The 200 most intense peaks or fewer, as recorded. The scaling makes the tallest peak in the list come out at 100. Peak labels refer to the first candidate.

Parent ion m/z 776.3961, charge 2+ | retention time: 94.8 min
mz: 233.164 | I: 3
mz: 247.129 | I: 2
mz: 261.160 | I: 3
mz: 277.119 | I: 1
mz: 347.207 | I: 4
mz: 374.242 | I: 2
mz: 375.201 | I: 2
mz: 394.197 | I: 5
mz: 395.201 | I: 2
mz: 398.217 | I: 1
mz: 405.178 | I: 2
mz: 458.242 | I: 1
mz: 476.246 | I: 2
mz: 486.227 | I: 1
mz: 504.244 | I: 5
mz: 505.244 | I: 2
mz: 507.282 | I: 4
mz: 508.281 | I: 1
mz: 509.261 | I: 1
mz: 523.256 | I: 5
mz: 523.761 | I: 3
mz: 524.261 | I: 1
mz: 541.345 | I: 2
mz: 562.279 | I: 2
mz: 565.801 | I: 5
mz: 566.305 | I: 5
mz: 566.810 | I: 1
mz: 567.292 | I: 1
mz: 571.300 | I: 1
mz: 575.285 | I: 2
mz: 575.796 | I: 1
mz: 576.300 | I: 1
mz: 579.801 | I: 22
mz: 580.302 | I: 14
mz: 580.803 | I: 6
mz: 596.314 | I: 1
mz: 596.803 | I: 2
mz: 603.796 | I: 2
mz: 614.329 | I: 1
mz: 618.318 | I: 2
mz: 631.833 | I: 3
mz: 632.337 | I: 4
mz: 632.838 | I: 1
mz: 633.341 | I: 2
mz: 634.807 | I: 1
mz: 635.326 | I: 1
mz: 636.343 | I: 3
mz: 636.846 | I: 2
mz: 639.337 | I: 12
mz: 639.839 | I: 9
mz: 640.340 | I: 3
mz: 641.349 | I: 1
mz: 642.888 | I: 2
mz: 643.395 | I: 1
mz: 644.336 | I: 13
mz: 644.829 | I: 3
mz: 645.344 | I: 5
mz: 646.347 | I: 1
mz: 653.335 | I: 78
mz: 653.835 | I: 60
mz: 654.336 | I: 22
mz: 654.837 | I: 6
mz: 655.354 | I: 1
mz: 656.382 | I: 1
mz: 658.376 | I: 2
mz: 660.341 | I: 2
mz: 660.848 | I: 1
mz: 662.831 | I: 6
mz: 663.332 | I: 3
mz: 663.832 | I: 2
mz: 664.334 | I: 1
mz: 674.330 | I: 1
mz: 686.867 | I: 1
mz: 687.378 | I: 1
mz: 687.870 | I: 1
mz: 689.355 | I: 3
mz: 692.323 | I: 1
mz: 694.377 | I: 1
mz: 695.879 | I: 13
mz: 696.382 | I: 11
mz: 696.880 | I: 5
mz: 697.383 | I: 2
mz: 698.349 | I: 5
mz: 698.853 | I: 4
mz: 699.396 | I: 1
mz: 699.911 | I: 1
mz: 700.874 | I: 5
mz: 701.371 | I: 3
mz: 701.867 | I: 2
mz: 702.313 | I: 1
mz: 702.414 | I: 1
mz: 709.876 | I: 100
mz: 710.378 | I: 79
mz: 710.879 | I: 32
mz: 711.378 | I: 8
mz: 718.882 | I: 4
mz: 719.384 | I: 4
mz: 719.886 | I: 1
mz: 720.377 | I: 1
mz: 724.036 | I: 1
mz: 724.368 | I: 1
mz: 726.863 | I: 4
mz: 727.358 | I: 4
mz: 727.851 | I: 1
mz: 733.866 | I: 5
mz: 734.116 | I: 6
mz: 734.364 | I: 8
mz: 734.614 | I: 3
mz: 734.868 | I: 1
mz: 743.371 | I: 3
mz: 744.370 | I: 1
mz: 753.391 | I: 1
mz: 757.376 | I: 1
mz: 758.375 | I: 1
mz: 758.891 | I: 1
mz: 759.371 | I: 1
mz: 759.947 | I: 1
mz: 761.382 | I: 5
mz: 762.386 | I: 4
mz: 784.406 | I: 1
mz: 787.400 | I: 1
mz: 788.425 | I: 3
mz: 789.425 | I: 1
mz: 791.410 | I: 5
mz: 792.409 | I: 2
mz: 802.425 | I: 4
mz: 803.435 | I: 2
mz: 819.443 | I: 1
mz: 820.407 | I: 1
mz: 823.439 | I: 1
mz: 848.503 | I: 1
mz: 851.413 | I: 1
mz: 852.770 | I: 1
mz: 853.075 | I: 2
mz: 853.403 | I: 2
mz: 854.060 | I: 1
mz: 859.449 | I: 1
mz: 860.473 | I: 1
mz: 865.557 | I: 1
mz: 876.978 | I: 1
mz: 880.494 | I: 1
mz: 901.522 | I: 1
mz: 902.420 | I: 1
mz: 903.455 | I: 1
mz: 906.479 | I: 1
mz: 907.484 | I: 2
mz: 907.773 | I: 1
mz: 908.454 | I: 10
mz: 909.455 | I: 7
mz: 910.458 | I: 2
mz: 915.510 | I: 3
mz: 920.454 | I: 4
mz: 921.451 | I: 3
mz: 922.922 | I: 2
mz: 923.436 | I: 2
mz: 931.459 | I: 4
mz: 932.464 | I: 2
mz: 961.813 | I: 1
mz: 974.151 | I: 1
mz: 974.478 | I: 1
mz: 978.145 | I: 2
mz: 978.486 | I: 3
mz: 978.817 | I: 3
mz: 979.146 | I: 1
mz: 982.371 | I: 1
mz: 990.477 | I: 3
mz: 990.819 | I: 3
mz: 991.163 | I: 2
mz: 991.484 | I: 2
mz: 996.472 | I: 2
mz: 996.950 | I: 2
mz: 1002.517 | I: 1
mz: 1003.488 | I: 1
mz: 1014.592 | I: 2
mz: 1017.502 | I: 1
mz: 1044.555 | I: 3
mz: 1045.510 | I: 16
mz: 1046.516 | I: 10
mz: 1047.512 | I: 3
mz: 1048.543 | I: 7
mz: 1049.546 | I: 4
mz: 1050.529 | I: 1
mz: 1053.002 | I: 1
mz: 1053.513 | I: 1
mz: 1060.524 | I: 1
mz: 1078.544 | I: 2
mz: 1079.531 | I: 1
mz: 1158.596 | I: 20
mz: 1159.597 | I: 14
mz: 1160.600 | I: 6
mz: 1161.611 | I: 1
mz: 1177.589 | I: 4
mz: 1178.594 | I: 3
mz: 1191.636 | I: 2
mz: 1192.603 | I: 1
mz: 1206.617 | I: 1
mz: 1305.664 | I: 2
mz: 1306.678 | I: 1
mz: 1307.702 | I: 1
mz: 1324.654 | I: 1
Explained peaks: 247.129 -> y2 +LD | 394.197 -> y3 +F | 507.282 -> y4 +L | 644.336 -> y5 +H | 791.410 -> y6 +F | 920.454 -> y7 +E | 1048.543 -> y8 +K | 1177.589 -> y9 +E | 1324.654 -> y10 +F | 662.831 -> y10++ | 698.349 -> y11++ +A | 726.863 -> y12++ +G | 375.201 -> b4 | 504.244 -> b5 +E | 632.337 -> b6 +K | 761.382 -> b7 +E | 908.454 -> b8 +F | 1045.510 -> b9 +H | 523.256 -> b9++ | 1158.596 -> b10 +L | 579.801 -> b10++ | 1305.664 -> b11 +F | 653.335 -> b11++ | 709.876 -> b12++ +L | 689.355 -> y11-H2O++ | 486.227 -> b5-H2O | 614.329 -> b6-H2O | 743.371 -> b7-H2O | 644.829 -> b11-NH3++ | 700.874 -> b12-H2O++ | 347.207 -> a4 | 233.164 -> int(LF-CO) | 261.160 -> int(LF) | 277.119 -> int(FE) | 374.242 -> int(LFL) | 398.217 -> int(FHL) | 405.178 -> int(GAFE) | 395.201 -> y3 iso1 | 505.244 -> b5 iso1 | 508.281 -> y4 iso1 | 523.761 -> b9++ iso1 | 524.261 -> b9++ iso2 | 580.302 -> b10++ iso1 | 580.803 -> b10++ iso2 | 633.341 -> b6 iso1 | 645.344 -> y5 iso1 | 646.347 -> y5 iso2 | 653.835 -> b11++ iso1 | 654.336 -> b11++ iso2 | 654.837 -> b11++ iso3 | 663.332 -> y10++ iso1 | 663.832 -> y10++ iso2 | 664.334 -> y10++ iso3 | 698.853 -> y11++ iso1 | 701.371 -> b12-H2O++ iso1 | 701.867 -> b12-H2O++ iso2 | 710.378 -> b12++ iso1 | 710.879 -> b12++ iso2 | 711.378 -> b12++ iso3 | 727.358 -> y12++ iso1 | 744.370 -> b7-H2O iso1 | 762.386 -> b7 iso1 | 792.409 -> y6 iso1 | 909.455 -> b8 iso1 | 910.458 -> b8 iso2 | 921.451 -> y7 iso1 | 1046.516 -> b9 iso1 | 1047.512 -> b9 iso2 | 1049.546 -> y8 iso1 | 1159.597 -> b10 iso1 | 1160.600 -> b10 iso2 | 1161.611 -> b10 iso3 | 1178.594 -> y9 iso1 | 1306.678 -> b11 iso1
Putative IDs:
1. VGAFEKEFHLFLD (confident)
Modified residues: none
Monoisotopic mass: 1550.7769 Da
Precursor error: +0.5 ppm
Intensity explained: 72%
Cleavages seen: 12 of 12
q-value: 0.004
Observed mass: 1550.778 Da
Termini: one end was not made by the enzyme
Order not shown by the fragments: none

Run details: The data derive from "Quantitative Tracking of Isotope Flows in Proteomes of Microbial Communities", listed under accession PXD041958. Chemoautotrophic acid mine drainage biofilms grown in laboratory bioreactors with (15NH4)2SO4 as nitrogen source; whole-cell protein extract digested and analysed by LC-MS/MS on an LTQ Orbitrap Velos with Orbitrap MS2. Peptides were produced with trypsin as the protease. Spectra were acquired by CID fragmentation; the instrument was LTQ Orbitrap Velos.